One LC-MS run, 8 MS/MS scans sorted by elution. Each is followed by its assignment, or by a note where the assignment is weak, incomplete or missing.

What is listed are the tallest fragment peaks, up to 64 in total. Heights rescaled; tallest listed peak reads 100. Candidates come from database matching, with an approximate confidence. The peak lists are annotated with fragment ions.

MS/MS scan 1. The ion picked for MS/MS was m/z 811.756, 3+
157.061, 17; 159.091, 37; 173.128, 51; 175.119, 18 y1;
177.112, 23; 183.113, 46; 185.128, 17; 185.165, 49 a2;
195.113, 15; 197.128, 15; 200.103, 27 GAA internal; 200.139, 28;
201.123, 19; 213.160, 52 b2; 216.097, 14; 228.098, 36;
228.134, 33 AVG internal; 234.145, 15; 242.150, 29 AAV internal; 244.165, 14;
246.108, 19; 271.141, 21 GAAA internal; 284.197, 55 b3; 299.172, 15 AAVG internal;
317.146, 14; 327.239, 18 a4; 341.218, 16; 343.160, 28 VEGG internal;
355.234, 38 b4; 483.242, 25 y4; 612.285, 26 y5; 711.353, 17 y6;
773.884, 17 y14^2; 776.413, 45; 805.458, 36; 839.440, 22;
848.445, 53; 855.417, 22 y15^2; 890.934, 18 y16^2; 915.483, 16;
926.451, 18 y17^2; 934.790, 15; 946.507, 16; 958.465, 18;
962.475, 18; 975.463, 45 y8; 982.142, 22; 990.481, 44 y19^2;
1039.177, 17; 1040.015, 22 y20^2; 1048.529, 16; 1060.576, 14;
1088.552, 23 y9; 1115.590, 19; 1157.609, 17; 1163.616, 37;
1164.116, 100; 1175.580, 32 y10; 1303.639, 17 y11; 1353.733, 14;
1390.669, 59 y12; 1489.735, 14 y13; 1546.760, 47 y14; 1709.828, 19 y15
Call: VLAAVGAAAYGVSQSLYTVEGGH(cam)R
Confidence: favoured

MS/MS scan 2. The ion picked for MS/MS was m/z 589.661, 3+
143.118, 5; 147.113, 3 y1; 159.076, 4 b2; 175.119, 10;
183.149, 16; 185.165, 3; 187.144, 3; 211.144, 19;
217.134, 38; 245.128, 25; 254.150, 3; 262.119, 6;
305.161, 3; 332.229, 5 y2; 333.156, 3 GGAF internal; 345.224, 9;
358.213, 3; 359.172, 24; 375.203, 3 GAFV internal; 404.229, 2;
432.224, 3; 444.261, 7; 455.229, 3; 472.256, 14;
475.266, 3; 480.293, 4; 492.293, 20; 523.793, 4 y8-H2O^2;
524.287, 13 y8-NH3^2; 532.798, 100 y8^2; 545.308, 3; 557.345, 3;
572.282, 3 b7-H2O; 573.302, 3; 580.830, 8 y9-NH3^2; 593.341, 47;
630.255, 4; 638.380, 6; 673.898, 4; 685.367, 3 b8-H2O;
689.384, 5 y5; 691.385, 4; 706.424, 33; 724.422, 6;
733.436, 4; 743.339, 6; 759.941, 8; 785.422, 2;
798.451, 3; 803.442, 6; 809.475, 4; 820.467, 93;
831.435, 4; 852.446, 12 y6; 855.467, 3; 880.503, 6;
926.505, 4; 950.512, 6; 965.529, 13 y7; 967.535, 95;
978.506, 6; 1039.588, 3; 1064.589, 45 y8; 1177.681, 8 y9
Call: GTGGAFVLVLYDEIK(cam)K
Confidence: probable
Explained intensity: 28% | From protein: ADP,ATP carrier protein (sesB, Q26365)

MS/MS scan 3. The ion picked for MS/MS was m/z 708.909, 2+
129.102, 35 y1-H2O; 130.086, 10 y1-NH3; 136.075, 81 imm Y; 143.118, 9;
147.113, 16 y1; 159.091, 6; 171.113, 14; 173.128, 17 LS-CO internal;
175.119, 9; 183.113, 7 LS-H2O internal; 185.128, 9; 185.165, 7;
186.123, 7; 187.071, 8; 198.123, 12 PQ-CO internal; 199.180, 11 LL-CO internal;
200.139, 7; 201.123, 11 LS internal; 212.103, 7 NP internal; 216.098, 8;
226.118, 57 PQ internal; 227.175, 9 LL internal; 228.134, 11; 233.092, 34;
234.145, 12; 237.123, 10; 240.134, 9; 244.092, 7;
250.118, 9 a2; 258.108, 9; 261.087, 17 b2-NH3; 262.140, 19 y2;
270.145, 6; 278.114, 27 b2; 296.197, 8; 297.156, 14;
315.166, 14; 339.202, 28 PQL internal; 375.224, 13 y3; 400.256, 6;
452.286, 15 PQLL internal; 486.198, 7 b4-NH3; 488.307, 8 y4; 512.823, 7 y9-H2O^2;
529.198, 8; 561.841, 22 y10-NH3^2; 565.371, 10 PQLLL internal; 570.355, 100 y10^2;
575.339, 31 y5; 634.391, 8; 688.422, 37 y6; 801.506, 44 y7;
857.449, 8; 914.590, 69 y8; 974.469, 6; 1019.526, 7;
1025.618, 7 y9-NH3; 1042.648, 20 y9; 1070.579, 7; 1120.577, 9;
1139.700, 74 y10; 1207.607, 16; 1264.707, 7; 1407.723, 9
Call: YNPQLLLSILDK
Confidence: secure
Explained intensity: 73% | From protein: GH01576p (msk, Q86NK4) | Specificity: one end was not made by the enzyme

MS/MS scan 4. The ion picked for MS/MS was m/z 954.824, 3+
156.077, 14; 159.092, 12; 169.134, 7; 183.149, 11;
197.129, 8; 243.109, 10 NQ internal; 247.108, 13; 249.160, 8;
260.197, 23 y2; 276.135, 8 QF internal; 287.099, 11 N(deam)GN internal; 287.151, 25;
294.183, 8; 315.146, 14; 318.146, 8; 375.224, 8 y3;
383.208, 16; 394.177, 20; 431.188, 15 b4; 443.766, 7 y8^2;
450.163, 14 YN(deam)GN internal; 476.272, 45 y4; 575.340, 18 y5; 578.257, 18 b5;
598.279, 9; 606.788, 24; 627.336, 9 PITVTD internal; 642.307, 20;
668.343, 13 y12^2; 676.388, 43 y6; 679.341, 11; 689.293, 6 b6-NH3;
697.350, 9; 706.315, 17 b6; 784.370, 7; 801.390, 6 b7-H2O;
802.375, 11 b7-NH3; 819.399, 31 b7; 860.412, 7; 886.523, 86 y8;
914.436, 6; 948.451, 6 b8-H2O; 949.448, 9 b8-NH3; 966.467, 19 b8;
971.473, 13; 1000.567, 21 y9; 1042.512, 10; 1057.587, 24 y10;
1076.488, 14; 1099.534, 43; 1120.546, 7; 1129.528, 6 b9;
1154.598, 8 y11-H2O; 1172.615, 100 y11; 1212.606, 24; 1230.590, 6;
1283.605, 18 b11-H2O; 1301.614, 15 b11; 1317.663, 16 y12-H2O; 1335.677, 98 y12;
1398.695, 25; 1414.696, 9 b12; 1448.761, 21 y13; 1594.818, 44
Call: STNQFQIFYTALLYN(deam)GNPITVTDLK
Confidence: secure
Explained intensity: 64% | From protein: V-type proton ATPase subunit S1 (VhaAC45, Q7JR49)

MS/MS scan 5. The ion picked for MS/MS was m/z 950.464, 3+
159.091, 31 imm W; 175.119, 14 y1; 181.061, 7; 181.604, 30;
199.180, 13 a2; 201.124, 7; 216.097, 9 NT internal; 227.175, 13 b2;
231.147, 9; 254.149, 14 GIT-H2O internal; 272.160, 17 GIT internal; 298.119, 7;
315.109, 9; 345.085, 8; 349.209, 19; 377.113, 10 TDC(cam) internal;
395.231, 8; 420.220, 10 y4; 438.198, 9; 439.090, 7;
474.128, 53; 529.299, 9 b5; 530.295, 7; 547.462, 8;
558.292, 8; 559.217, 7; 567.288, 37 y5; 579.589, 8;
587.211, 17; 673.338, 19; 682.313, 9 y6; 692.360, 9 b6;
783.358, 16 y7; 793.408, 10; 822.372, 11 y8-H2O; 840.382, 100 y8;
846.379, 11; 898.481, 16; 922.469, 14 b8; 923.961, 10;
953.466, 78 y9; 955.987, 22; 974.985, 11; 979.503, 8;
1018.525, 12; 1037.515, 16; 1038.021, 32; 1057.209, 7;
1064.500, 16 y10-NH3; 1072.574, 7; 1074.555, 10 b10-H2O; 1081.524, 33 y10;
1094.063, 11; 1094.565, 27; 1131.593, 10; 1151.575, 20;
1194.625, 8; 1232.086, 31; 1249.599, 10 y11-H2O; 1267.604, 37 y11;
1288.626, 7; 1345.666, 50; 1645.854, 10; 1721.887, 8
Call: ILNTSYMVGITDC(cam)IWQLGTDFGTSR as its M+1 isotope
Confidence: secure
Explained intensity: 47% | From protein: Heparanase (Dmel\CG14309, Q9VE79)

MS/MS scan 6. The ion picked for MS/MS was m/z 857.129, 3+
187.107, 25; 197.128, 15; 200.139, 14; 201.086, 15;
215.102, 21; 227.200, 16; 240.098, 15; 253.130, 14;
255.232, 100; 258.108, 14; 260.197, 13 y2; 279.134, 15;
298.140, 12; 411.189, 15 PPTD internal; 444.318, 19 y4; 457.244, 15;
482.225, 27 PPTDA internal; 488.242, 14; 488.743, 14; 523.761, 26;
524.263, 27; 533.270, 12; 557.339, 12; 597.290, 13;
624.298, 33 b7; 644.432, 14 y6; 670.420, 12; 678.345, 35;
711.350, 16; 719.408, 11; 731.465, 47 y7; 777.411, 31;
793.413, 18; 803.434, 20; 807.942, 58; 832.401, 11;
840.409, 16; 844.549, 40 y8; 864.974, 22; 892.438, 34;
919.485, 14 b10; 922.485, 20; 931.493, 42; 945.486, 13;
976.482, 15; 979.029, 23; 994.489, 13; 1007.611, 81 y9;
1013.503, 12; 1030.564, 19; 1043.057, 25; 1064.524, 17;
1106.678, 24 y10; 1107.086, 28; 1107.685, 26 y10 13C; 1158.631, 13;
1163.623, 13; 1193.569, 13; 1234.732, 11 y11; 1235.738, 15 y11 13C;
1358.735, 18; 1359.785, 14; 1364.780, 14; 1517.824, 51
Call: AAPPTDAPVVDTAEQVYISSLALLK
Confidence: probable
Explained intensity: 26% | From protein: 26S proteasome non-ATPase regulatory subunit 14 (Rpn11, Q9V3H2) | Specificity: one end was not made by the enzyme

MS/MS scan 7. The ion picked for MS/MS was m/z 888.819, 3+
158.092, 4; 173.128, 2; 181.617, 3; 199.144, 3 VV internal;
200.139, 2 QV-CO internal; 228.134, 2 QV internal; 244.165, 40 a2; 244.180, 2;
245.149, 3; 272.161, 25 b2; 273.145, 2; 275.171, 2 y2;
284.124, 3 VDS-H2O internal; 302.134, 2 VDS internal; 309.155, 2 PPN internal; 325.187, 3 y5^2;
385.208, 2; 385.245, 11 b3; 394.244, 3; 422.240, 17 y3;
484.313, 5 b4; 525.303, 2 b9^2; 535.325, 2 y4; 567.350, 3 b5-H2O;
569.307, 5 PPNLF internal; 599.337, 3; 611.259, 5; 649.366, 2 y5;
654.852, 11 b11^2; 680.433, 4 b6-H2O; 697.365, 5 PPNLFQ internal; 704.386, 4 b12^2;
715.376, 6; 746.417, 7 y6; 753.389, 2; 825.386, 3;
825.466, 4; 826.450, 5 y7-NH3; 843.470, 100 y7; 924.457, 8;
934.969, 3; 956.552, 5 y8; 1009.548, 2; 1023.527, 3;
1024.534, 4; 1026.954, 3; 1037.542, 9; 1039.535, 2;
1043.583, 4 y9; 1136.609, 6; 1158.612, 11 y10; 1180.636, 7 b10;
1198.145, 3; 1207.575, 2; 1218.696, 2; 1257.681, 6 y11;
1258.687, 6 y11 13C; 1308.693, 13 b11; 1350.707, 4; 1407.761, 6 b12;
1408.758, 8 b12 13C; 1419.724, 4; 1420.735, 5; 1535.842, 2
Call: (cam)-TIIVTIVHDMQVVDSLPPNLFQK
Confidence: favoured

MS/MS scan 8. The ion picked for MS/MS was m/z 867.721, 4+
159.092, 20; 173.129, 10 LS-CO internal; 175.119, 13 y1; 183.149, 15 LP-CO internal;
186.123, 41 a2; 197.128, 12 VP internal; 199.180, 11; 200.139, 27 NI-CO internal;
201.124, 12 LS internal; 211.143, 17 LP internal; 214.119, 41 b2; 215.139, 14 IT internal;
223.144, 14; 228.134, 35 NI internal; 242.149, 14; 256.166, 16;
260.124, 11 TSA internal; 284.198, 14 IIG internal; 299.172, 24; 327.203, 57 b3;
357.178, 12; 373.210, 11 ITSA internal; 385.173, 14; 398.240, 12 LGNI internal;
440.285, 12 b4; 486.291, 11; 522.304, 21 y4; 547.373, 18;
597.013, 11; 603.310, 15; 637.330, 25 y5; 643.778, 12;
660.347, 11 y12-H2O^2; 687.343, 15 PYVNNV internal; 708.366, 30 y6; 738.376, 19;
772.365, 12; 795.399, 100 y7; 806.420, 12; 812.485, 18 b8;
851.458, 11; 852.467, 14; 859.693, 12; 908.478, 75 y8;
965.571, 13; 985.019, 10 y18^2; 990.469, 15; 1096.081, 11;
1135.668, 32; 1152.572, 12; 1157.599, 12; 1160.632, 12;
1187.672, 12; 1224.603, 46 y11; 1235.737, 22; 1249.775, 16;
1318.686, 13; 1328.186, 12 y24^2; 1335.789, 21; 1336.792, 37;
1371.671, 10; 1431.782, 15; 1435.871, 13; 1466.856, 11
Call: NVLITSALPYVNNVPHLGNIIGC(cam)VLSADIYAR as its M+1 isotope
Confidence: probable
Explained intensity: 57% | From protein: Methionine--tRNA ligase, cytoplasmic (MetRS, A1ZBE9)

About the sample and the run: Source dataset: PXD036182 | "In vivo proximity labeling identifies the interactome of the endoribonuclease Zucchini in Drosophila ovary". The sample comes from Drosophila melanogaster. Sample details: material: ovary; genotype: transgenic Zucchini-TurboID; treatment: bait: Zucchini-TurboID; extract: streptavidin-enriched biotinylated peptides. Protein digestion was performed with trypsin. MS2 spectra: HCD, acquired on Orbitrap Eclipse.